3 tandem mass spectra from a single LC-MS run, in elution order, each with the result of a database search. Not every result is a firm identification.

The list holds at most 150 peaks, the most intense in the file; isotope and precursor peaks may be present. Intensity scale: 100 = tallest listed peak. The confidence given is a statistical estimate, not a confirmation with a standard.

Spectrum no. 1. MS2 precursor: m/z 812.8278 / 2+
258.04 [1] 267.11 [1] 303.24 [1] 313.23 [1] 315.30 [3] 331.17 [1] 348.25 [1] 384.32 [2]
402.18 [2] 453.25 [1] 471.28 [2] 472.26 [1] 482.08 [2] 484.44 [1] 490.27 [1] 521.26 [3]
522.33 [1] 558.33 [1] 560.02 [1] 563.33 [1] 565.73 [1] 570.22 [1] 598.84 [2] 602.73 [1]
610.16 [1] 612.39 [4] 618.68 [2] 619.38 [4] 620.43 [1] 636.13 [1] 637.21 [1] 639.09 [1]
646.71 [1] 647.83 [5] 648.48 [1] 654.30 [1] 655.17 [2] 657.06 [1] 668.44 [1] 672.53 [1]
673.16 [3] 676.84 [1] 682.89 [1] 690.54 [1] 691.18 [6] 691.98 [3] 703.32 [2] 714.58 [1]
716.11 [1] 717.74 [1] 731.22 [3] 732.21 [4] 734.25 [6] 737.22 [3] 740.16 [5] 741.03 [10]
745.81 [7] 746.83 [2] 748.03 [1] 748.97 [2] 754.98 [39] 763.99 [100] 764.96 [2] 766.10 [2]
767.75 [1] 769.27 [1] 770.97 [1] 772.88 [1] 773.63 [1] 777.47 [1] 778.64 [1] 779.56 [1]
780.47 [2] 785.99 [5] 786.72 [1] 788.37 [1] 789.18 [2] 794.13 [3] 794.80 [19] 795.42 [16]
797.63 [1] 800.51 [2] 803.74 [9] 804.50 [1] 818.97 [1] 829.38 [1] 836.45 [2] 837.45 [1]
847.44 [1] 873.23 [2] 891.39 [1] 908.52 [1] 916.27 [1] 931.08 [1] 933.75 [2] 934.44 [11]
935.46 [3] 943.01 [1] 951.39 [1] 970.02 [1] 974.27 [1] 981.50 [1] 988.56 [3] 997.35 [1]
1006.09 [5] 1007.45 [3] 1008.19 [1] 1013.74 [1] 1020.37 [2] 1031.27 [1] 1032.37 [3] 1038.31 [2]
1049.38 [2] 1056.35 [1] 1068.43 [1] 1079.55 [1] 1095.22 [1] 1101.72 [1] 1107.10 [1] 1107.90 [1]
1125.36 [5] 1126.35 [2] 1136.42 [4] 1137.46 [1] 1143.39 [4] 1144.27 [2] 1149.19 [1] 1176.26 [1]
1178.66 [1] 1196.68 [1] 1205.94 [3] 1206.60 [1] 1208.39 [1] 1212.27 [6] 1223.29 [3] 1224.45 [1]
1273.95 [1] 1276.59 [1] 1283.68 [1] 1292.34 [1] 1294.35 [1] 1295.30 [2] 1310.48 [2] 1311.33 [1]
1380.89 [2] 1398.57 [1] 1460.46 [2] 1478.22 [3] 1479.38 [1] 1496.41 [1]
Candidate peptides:
  GSGEASSDSIDHS[Phospho]PAK, very strong
Monoisotopic mass: 1623.6414 Da
Identified fragments: 315.30 y3, 402.18 b5, 482.08 y4, 521.26 y5-H3PO4, 522.33 y5-H3PO4 iso1, 598.84 y12-H3PO4^2, 612.39 y11^2, 619.38 y5, 620.43 y5 iso1, 647.83 y12^2, 673.16 b8-H2O, 691.18 b8, 734.25 y6, 741.03 y14^2, 763.99 prec-H3PO4^2, 803.74 prec-H2O^2, 934.44 y8, 935.46 y8 iso1, 1032.37 y9-NH3, 1038.31 y10-H3PO4, 1136.42 y10, 1137.46 y10 iso1, 1143.39 b12, 1144.27 b12 iso1, 1212.27 b13-H3PO4, 1223.29 y11, 1224.45 y11 iso1, 1310.48 b13, 1311.33 b13 iso1, 1460.46 b15-H2O

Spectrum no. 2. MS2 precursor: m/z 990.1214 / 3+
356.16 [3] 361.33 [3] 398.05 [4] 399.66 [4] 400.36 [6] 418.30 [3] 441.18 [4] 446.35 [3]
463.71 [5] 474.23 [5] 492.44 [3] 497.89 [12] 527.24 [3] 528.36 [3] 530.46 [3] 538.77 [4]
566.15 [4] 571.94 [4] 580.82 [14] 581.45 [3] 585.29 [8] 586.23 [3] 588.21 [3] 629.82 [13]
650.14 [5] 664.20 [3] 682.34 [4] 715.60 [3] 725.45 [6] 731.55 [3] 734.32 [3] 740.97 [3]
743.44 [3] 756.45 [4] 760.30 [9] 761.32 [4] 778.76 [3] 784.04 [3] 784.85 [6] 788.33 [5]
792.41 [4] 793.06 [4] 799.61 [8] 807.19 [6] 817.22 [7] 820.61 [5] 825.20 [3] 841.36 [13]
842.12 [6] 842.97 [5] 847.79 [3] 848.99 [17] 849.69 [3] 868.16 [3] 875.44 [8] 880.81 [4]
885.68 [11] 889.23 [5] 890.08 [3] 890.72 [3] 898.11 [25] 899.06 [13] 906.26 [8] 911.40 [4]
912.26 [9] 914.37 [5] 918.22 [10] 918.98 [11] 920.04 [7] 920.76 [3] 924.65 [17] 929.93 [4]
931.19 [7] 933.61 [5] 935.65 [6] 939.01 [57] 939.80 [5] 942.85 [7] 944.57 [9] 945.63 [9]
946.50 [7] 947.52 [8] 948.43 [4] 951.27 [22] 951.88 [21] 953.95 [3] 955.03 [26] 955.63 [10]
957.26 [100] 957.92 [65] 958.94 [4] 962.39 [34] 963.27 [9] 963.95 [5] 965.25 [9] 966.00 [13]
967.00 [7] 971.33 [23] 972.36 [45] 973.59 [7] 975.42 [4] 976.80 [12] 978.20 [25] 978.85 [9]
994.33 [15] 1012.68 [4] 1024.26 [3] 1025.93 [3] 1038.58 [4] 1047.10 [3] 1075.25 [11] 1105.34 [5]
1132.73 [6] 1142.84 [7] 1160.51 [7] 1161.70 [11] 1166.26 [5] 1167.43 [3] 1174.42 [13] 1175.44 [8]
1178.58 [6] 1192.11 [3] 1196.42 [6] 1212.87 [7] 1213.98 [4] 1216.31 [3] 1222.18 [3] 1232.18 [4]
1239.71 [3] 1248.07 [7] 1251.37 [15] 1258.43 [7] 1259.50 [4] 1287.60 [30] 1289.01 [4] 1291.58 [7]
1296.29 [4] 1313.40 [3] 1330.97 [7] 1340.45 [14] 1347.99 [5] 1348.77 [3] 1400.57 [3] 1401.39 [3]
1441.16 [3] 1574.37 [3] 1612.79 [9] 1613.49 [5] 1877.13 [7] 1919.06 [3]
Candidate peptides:
  SEPDRGRLT[Phospho]PS[Phospho]PDIIVLSDNEASSPR, moderate
  S[Phospho]EPDRGRLTPS[Phospho]PDIIVLSDNEASSPR, very weak
The fragments leave the site open.
Identified fragments (top candidate): 497.89 b9-H3PO4^2, 585.29 b5, 586.23 b5 iso1, 629.82 b11-H3PO4^2, 760.30 y7, 761.32 y7 iso1, 792.41 b14-H3PO4^2, 841.36 b14^2 or y16-H3PO4^2, 848.99 b15-H3PO4^2, 875.44 y8, 885.68 y24-H3PO4^3 or y23^3, 898.11 b15^2, 911.40 b8, 918.22 y24^3, 939.01 y17^2, 947.52 b16^2, 955.03 b17-H3PO4^2, 957.26 prec-H3PO4^3, 962.39 y9, 963.27 y9 iso1, 994.33 b9-H3PO4, 1075.25 y10 or b9-NH3, 1174.42 y11, 1175.44 y11 iso1, 1258.43 b11-H3PO4, 1259.50 b11-H3PO4 iso1, 1287.60 y12, 1340.45 b24-H2O^2 or b24-NH3^2, 1400.57 y13, 1441.16 y25^2, 1612.79 y15

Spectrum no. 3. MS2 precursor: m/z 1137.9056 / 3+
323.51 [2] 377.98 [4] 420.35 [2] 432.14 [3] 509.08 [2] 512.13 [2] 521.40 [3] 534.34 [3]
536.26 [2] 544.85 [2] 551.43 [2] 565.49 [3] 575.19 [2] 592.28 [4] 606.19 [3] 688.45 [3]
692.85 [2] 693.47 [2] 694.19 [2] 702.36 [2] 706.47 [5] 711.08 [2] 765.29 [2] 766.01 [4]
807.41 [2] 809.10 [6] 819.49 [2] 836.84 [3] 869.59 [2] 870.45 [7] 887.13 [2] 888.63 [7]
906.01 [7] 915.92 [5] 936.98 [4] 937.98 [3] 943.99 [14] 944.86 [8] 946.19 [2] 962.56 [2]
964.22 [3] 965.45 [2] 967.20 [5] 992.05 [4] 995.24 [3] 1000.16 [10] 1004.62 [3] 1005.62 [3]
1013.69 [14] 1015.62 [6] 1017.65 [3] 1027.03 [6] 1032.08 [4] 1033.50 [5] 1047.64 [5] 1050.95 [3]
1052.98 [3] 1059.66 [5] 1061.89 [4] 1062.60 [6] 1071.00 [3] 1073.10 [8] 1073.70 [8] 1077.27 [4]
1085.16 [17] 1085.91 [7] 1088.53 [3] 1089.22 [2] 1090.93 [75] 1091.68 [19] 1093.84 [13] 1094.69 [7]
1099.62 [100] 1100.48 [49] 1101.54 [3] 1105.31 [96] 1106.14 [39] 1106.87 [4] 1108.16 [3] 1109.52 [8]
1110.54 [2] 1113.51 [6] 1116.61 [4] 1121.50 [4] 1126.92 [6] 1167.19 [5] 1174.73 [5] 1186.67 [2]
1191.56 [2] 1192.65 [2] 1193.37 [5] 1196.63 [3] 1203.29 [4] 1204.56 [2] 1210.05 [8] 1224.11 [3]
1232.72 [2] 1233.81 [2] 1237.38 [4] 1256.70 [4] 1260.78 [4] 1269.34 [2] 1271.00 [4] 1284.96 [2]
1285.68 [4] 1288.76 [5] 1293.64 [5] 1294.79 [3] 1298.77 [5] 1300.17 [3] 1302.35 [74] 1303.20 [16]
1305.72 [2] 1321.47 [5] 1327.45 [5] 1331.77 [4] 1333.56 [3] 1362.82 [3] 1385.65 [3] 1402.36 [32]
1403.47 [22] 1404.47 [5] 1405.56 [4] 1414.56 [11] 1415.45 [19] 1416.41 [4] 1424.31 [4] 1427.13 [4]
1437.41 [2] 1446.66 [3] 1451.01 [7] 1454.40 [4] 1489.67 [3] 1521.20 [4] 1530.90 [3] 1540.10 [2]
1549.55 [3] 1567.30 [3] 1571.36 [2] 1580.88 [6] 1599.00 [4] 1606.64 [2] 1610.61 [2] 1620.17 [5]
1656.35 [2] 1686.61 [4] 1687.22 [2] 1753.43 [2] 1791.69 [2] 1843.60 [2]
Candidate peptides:
  DLSTS[Phospho]PKPSPIPSPVLGQKPNASQSLLAWC[Carbamidomethyl]R, weak
  DLS[Phospho]TSPKPSPIPSPVLGQKPNASQSLLAWC[Carbamidomethyl]R, very weak
  DLST[Phospho]SPKPSPIPSPVLGQKPNASQSLLAWC[Carbamidomethyl]R, very weak
The fragments leave the site open.
Identified fragments (top candidate): 592.28 y4, 943.99 y26^3, 1000.16 y28-H3PO4^3, 1033.50 y8, 1093.84 y30-H2O^3, 1099.62 y30^3, 1191.56 y10, 1302.35 y24^2, 1414.56 y26^2

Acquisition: The biological source of the sample is Mus musculus. Sample conditions: run type: fraction series; material: testis; extract: phosphopeptides, SCX-IMAC enrichment; fraction: 8. Digestion protease: trypsin. The instrument was LTQ Orbitrap, and the fragmentation method was CID. Fragment tolerance: 0.5 m/z.